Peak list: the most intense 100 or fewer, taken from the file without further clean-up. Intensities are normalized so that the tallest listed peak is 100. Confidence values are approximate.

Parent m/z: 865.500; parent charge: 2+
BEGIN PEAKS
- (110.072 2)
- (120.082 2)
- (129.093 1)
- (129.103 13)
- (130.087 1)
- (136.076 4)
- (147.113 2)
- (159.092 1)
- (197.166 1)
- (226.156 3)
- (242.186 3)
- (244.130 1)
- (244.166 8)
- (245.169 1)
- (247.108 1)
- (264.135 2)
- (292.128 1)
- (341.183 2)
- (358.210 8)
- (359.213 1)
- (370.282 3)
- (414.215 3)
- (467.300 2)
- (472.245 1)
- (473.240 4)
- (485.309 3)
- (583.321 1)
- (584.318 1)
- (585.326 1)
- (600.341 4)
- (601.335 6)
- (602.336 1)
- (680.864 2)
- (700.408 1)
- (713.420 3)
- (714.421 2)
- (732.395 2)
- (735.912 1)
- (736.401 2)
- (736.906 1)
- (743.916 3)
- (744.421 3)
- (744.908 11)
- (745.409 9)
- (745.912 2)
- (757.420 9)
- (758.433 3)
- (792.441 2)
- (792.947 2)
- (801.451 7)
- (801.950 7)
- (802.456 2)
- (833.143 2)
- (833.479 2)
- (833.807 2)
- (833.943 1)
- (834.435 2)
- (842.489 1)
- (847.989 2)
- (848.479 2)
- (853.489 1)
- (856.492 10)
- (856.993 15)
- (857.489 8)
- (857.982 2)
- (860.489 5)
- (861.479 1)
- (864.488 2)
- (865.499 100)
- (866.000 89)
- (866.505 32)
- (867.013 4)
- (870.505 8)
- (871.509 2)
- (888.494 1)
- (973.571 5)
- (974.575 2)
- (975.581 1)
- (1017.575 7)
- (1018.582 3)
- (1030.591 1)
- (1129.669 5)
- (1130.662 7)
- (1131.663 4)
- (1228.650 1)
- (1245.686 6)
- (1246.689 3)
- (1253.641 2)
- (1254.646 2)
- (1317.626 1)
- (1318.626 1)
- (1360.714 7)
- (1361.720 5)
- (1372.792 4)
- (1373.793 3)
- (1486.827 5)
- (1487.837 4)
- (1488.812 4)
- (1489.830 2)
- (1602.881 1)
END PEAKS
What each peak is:
* 147.11 = y1
* 244.17 = y2
* 358.21 = y3
* 473.24 = y4
* 601.34 = y5
* 700.41 = y6
* 757.42 = y7
* 870.51 = y8
* 1017.58 = y9
* 1130.66 = y10
* 1245.69 = y11
* 1360.71 = y12
* 680.86 = y12 2+
* 1488.81 = y13
* 744.91 = y13 2+
* 801.45 = y14 2+
* 242.19 = b2
* 370.28 = b3
* 485.31 = b4
* 600.34 = b5
* 713.42 = b6
* 860.49 = b7
* 973.57 = b8
* 1030.59 = b9
* 1129.67 = b10
* 1372.79 = b12
* 1486.83 = b13
* 743.92 = b13 2+
* 792.44 = b14 2+
* 129.10 = y1-H2O
* 130.09 = y1-NH3
* 226.16 = y2-H2O
* 341.18 = y3-NH3
* 583.32 = y5-H2O
* 853.49 = y8-NH3
* 1228.65 = y11-NH3
* 735.91 = y13-H2O 2+
* 736.40 = y13-NH3 2+
* 792.95 = y14-NH3 2+
* 467.30 = b4-H2O
* 842.49 = b7-H2O
* 856.49 = parent-H2O 2+
* 856.99 = parent-NH3 2+
* 865.50 = parent 2+
* 244.13 = int(KD)
* 120.08 = immonium F
* 245.17 = y2 isotope
* 359.21 = y3 isotope
* 602.34 = y5 isotope
* 714.42 = b6 isotope
* 736.91 = y13-NH3 2+ isotope
* 744.42 = b13 2+ isotope
* 745.41 = y13 2+ isotope
* 745.91 = y13 2+ 2nd isotope
* 801.95 = y14 2+ isotope
* 802.46 = y14 2+ 2nd isotope
* 857.49 = parent-NH3 2+ isotope
* 866.00 = parent 2+ isotope
* 866.51 = parent 2+ 2nd isotope
* 867.01 = parent 2+ 3rd isotope
* 871.51 = y8 isotope
* 974.58 = b8 isotope
* 975.58 = b8 2nd isotope
* 1018.58 = y9 isotope
* 1131.66 = y10 isotope
* 1246.69 = y11 isotope
* 1361.72 = y12 isotope
* 1373.79 = b12 isotope
* 1487.84 = b13 isotope
First choice: KLKDDLFLGVKDNPK
Probability: 0.99
Modifications: none
Chemical formula: C79H132N20O23
Bonds covered: 14 of 14
Protein match: Histone-lysine N-methyltransferase SMYD1 (SMYD1, Q8NB12)
Residues: 282-296
Protein's organism: Homo sapiens
Measured neutral mass: 1728.985 Da
Residues the ladder does not order: none

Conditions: The sample under study is from Homo sapiens. Protein digestion was performed with trypsin. Tandem mass spectra were obtained by HCD.